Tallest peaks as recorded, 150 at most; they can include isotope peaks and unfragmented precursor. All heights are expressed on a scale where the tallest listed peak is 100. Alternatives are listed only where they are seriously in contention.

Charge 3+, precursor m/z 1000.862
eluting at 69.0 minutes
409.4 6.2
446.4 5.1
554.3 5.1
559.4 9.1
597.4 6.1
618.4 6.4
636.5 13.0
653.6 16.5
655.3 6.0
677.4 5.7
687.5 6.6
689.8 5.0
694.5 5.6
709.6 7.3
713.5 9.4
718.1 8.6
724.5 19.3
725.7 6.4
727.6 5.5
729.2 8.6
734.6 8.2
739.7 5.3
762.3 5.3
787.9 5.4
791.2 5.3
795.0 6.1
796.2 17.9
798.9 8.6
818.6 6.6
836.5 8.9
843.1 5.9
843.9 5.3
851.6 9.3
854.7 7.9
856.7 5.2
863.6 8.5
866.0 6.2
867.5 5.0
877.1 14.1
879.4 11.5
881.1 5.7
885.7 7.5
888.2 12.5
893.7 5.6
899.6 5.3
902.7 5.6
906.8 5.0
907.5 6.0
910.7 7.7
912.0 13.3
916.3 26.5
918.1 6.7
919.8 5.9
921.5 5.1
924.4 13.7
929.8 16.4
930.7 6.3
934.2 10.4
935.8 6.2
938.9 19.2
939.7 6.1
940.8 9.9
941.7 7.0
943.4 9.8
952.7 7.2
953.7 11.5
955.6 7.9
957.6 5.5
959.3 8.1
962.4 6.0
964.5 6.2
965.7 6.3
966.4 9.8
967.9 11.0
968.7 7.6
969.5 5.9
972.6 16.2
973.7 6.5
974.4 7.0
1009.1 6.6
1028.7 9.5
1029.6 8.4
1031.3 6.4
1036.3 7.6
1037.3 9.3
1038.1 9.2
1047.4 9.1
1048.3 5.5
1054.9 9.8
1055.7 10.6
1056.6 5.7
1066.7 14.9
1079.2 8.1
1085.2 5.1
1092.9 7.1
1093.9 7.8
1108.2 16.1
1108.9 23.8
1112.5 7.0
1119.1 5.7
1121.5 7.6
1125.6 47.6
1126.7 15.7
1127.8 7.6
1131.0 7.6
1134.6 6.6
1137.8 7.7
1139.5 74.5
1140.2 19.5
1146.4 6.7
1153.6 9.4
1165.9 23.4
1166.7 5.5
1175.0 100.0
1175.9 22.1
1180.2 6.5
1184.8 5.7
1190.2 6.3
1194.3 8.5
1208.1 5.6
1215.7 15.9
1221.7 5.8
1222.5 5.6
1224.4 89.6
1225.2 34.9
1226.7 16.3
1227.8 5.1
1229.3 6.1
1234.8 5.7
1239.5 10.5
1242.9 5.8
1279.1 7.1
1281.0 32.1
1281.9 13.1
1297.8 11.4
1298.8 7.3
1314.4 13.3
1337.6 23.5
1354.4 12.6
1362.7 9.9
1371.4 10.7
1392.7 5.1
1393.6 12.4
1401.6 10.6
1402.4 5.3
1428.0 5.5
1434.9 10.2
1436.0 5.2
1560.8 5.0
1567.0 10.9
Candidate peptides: {"AKQLLVAWQDQEGVHATPENLINALNK": "confident, 99%"}
Modifications: none | Theoretical neutral mass: 2999.5829 Da | Explained intensity: 40% | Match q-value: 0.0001 | Protein: THO complex subunit 1 (THOC1, Q96FV9) | Order not shown by the fragments: A1-K2, W8-D10, Q11-E12, N23-A24, L25-K27
Peaks accounted for: 554.3 b(5); 559.4 y(5); 653.6 b(6); 718.1 y(13)++; 724.5 b(7); 725.7 b(7) M+1; 734.6 b(13)++; 796.2 y(15)++; 888.2 b(16)++; 899.6 y(8); 924.4 y(17)++; 938.9 b(17)++; 1028.7 y(9); 1108.9 b(20)++; 1125.6 y(10); 1126.7 y(10) M+1; 1139.5 y(20)++; 1153.6 b(10); 1175.0 y(21)++; 1224.4 y(22)++; 1226.7 y(11); 1227.8 y(11) M+1; 1281.0 y(23)++; 1297.8 y(12); 1298.8 y(12) M+1; 1314.4 b(24)++; 1337.6 y(24)++; 1401.6 y(25)++; 1434.9 y(13); 1436.0 y(13) M+1; 1567.0 b(14)

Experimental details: Sample from Homo sapiens. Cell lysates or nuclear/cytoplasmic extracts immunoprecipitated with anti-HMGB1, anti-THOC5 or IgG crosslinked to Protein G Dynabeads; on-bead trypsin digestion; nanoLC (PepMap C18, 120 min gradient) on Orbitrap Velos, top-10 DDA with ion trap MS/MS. Sample details: strain: PC-3; material: cancer cells; treatment: anti-THOC5 immunoprecipitation. Digest: trypsin. The spectra come from LTQ Orbitrap Velos, and fragmentation was by CID. Fragment m/z values are accurate only to about 0.5.